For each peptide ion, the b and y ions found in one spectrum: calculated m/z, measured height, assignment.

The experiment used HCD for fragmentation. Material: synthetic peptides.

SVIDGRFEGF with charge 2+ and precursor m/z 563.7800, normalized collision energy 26
<peaks>
166.086 (17) y1
187.108 (86) b2
223.108 (27) y2
300.192 (11) b3
352.150 (1) y3
415.219 (4) b4
470.730 (69) y8^2+
499.219 (1) y4
520.264 (2) y9^2+
628.341 (2) b6
655.320 (1) y5
712.341 (28) y6
827.368 (75) y7
904.452 (11) b8
940.452 (100) y8
961.474 (6) b9
</peaks>

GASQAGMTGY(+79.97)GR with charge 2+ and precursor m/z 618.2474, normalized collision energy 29
<peaks>
129.066 (9) b2
175.119 (4) y1
216.098 (24) b3
232.140 (4) y2
344.156 (7) b4
415.194 (8) b5
510.702 (2) y9^2+
532.192 (26) y4
554.218 (3) y10^2+
603.255 (4) b7
633.239 (46) y5
764.280 (17) y6
821.301 (100) y7
892.338 (71) y8
</peaks>

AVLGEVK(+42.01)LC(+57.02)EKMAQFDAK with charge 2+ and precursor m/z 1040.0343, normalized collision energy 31
<peaks>
147.113 (14) y1
171.113 (54) b2
218.150 (32) y2
284.197 (51) b3
333.177 (22) y3
341.218 (17) b4
470.261 (22) b5
608.304 (19) y5
679.341 (17) y6
739.435 (28) b7
755.873 (27) y12^2+
805.407 (25) y13^2+
810.381 (19) y7
898.440 (54) y15^2+
938.476 (28) y8
954.982 (40) y16^2+
1227.550 (100) y10
1340.634 (62) y11
1510.739 (53) y12
</peaks>

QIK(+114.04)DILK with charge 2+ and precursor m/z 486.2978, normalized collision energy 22
<peaks>
147.113 (70) y1
242.150 (29) b2
260.197 (26) y2
365.727 (26) y5^2+
373.281 (37) y3
422.269 (7) y6^2+
484.288 (6) b3
488.308 (40) y4
599.315 (7) b4
712.399 (5) b5
730.446 (100) y5
825.483 (15) b6
843.530 (11) y6
</peaks>

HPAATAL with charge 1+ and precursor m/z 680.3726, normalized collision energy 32
<peaks>
203.139 (5) y2
235.119 (100) b2
304.187 (4) y3
306.156 (8) b3
375.224 (3) y4
377.193 (14) b4
478.241 (9) b5
543.314 (30) y6
549.278 (16) b6
</peaks>

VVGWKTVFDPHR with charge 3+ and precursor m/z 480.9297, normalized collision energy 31
<peaks>
175.119 (14) y1
199.144 (16) b2
205.119 (27) y3^2+
256.166 (2) b3
262.632 (1) y4^2+
312.178 (8) y2
409.231 (100) y3
442.245 (1) b4
500.272 (19) y8^2+
524.258 (9) y4
570.340 (1) b5
593.312 (3) y9^2+
621.823 (26) y10^2+
671.326 (30) y5
770.394 (17) y6
871.442 (41) y7
999.537 (7) y8
1032.551 (2) b9
</peaks>

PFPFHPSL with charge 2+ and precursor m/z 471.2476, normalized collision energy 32
<peaks>
110.071 (96) H immonium
132.102 (7) y1
219.134 (12) y2
245.128 (60) b2
316.187 (67) y3
349.187 (13) y6^2+
453.246 (31) y4
489.250 (5) b4
600.314 (7) y5
626.309 (10) b5
697.367 (100) y6
844.435 (28) y7
</peaks>

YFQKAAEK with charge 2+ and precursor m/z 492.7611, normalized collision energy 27
<peaks>
147.113 (32) y1
276.155 (5) y2
284.150 (12) b4^2+
311.139 (28) b2
337.695 (11) y6^2+
347.193 (7) y3
411.229 (55) y7^2+
418.230 (22) y4
439.198 (7) b3
546.325 (32) y5
638.330 (4) b5
674.383 (100) y6
709.367 (11) b6
821.452 (35) y7
838.409 (21) b7
</peaks>

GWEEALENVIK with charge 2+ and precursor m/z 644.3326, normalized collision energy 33
<peaks>
147.113 (22) y1
244.108 (100) b2
260.197 (24) y2
358.221 (1) y6^2+
359.265 (8) y3
373.151 (13) b3
473.308 (19) y4
502.193 (5) b4
573.230 (5) b5
602.351 (29) y5
686.314 (5) b6
715.435 (29) y6
786.472 (33) y7
915.515 (33) y8
1028.468 (2) b9
1044.557 (36) y9
</peaks>

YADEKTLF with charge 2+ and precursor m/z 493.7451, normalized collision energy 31
<peaks>
166.086 (100) y1
235.108 (80) b2
279.170 (12) y2
350.135 (18) b3
479.177 (10) b4
508.313 (36) y4
607.272 (8) b5
637.356 (30) y5
708.320 (33) b6
752.383 (72) y6
821.404 (8) b7
823.420 (51) y7
</peaks>

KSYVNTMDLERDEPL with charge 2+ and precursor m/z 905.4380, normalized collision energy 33
<peaks>
132.102 (11) y1
216.134 (29) b2
229.155 (100) y2
379.198 (23) b3
478.266 (19) b4
629.325 (29) y5
726.843 (25) b12^2+
758.368 (30) y6
791.364 (36) b13^2+
871.452 (71) y7
986.479 (44) y8
1117.519 (51) y9
1218.567 (48) y10
1332.610 (88) y11
1431.678 (27) y12
</peaks>

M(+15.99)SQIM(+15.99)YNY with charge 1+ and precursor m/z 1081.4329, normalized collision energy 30
<peaks>
235.075 (18) b2
296.124 (9) y2
363.133 (100) b3
459.187 (15) y3
476.217 (66) b4
606.223 (22) y4
623.253 (32) b5
786.316 (13) b6
</peaks>

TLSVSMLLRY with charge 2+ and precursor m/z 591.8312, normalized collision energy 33
<peaks>
182.081 (8) y1
215.139 (32) b2
302.171 (13) b3
338.182 (5) y2
451.266 (5) y3
564.350 (13) y4
695.391 (20) y5
782.423 (88) y6
881.491 (18) y7
968.523 (100) y8
</peaks>

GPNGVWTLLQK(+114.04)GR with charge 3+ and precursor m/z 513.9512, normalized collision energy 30
<peaks>
155.081 (9) b2
175.119 (14) y1
232.140 (22) y2
269.124 (5) b3
301.672 (4) y4^2+
326.146 (3) b4
358.214 (14) y5^2+
414.756 (3) y6^2+
425.214 (6) b5
465.280 (2) y7^2+
474.278 (42) y3
558.320 (9) y8^2+
602.337 (100) y4
611.294 (8) b6
636.365 (3) y10^2+
693.386 (3) y11^2+
712.341 (18) b7
715.421 (67) y5
825.425 (16) b8
828.505 (19) y6
929.553 (14) y7
1115.632 (6) y8
</peaks>